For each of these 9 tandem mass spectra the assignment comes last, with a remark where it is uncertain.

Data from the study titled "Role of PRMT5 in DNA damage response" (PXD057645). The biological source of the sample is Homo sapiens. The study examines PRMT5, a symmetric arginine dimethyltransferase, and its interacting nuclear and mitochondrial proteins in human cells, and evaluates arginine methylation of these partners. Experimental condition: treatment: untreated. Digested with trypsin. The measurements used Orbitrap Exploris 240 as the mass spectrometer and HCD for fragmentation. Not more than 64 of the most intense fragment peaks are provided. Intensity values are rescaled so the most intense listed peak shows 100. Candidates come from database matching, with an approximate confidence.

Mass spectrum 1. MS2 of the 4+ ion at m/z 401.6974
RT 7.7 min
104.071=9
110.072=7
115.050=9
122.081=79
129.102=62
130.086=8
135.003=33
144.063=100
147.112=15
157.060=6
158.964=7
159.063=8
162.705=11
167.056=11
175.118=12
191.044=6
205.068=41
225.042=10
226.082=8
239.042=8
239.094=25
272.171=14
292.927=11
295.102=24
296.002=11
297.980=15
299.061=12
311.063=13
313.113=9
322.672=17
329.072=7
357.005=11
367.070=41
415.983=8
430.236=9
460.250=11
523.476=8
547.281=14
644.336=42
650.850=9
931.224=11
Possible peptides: no confident match
Neutral mass: 1602.760 Da

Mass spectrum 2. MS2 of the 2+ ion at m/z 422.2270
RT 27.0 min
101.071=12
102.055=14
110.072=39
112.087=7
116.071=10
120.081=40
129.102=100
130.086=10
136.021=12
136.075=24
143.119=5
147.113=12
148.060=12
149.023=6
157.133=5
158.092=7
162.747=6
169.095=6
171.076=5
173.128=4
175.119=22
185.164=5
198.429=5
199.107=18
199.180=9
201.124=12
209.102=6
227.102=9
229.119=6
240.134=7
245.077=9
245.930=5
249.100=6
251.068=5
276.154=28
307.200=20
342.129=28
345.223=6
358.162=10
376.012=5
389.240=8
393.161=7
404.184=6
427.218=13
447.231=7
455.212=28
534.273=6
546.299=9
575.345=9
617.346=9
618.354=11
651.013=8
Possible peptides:
1. EDPLLEK, weak, 55%
Neutral mass: 842.439 Da
Peak assignments:
* 102.06 = a1
* 129.10 = y1-H2O
* 130.09 = y1-NH3
* 147.11 = y1
* 245.08 = b2
* 276.15 = y2
* 342.13 = b3
* 389.24 = y3
* 427.22 = a4
* 455.21 = b4

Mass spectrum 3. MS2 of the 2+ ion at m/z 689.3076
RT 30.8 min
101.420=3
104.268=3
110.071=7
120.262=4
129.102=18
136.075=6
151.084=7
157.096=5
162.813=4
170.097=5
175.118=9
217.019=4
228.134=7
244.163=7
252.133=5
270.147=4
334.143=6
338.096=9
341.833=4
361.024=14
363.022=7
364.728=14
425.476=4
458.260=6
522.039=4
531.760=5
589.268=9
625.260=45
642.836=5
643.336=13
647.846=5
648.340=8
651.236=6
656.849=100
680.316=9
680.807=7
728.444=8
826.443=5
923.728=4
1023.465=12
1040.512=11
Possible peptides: not identified
Neutral mass: 1376.601 Da

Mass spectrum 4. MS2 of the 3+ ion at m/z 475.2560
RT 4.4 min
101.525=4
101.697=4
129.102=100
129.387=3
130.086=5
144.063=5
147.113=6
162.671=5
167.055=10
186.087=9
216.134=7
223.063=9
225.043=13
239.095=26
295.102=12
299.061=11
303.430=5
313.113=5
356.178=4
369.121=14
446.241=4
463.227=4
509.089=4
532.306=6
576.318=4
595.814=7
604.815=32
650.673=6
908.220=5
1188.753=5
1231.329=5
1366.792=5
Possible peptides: none found
Neutral mass: 1422.746 Da

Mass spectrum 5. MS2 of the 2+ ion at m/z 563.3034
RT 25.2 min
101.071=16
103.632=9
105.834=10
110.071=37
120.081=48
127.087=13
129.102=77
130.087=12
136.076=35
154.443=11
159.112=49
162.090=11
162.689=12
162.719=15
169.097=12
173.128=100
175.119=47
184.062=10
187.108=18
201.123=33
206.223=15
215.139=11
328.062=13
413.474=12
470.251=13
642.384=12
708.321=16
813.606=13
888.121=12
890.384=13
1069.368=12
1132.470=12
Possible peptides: unassigned
Neutral mass: 1124.592 Da

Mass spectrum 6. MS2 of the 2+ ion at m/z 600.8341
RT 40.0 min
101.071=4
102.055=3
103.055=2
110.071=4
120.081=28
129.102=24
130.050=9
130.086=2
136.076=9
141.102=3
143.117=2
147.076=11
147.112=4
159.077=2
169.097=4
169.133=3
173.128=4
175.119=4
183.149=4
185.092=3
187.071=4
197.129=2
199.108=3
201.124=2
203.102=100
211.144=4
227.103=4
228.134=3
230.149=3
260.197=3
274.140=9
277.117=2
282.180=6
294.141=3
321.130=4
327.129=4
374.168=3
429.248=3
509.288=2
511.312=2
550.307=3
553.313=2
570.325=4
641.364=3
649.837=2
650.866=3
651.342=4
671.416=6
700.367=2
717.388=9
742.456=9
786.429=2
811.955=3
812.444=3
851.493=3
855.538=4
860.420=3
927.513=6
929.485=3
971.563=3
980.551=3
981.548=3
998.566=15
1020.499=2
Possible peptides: no confident match
Neutral mass: 1199.654 Da

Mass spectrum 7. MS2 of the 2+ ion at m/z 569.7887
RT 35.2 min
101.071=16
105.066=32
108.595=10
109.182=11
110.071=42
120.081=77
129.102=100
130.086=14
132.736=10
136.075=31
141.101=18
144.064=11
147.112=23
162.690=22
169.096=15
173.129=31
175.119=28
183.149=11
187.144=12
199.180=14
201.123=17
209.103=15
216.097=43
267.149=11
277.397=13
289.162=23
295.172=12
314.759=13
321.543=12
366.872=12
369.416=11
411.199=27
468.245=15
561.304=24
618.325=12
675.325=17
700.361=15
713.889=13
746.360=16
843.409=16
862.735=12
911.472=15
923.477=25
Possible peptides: no reliable match
Neutral mass: 1137.563 Da

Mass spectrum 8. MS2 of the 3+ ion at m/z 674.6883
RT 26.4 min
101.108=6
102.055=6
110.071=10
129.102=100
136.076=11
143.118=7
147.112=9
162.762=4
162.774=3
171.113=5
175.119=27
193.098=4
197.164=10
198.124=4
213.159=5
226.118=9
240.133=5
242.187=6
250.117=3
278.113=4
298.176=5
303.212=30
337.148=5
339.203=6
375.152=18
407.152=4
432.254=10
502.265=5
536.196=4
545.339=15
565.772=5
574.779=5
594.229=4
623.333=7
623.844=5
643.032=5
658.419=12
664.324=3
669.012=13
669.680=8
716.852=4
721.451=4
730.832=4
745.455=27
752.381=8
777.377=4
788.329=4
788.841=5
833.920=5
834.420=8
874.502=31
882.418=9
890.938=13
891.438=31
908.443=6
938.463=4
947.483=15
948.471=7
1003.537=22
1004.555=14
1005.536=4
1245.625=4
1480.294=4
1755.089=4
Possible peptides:
1. KLNYEENKEESLLEKR, very strong, 99%
Bond coverage: 14 of 15; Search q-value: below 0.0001; Source protein: Structural maintenance of chromosomes protein 2 (SMC2, O95347); Neutral mass: 2021.043 Da
Peak assignments:
* 101.11 = a1
* 102.06 = imm. E
* 136.08 = imm. Y
* 175.12 = y1
* 242.19 = b2
* 250.12 = internal NY-CO
* 278.11 = internal NY
* 303.21 = y2
* 339.20 = b3-NH3
* 407.15 = internal NYE
* 432.25 = y3
* 502.27 = y8++
* 536.20 = internal NYEE
* 545.34 = y4
* 565.77 = b9-H2O++
* 574.78 = b9++
* 623.33 = y10++
* 658.42 = y5
* 669.01 = precursor-NH3+++
* 745.46 = y6
* 752.38 = y12++
* 777.38 = b6
* 833.92 = y13++
* 834.42 = y13++ isotope
* 874.50 = y7
* 882.42 = y14-NH3++
* 890.94 = y14++
* 891.44 = b7
* 938.46 = y15-H2O++
* 947.48 = y15++
* 1003.54 = y8

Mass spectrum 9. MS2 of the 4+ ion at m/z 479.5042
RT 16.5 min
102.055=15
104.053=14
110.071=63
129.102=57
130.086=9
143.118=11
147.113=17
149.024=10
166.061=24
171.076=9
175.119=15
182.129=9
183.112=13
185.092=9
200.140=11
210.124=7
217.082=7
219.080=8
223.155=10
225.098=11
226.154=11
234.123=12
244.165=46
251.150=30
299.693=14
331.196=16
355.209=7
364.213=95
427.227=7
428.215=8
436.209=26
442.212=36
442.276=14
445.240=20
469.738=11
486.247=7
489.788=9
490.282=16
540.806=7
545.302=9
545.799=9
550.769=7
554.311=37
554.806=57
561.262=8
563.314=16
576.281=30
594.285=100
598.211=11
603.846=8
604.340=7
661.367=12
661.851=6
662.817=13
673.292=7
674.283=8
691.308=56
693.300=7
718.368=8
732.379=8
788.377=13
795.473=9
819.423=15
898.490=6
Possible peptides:
1. QVKKKAEPSEVDMNSPK, strong, 90%
Bond coverage: 7 of 16; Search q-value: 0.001; Source protein: Nucleolar RNA helicase 2 (DDX21, Q9NR30); Neutral mass: 1913.988 Da
Peak assignments:
* 102.06 = imm. E
* 104.05 = imm. M
* 129.10 = y1-H2O
* 130.09 = y1-NH3
* 147.11 = y1
* 200.14 = a2
* 210.12 = b2-H2O
* 226.15 = y2-H2O
* 244.17 = y2
* 331.20 = y3
* 427.23 = y4-H2O
* 428.22 = y4-NH3
* 445.24 = y4
* 489.79 = b9-H2O++
* 490.28 = b9-NH3++
* 554.31 = b10-H2O++
* 554.81 = b10-NH3++
* 563.31 = b10++
* 576.28 = y5
* 603.85 = b11-H2O++
* 604.34 = b11-NH3++
* 661.85 = b12-NH3++
* 673.29 = y6-H2O
* 674.28 = y6-NH3
* 691.31 = y6
* 795.47 = b7-NH3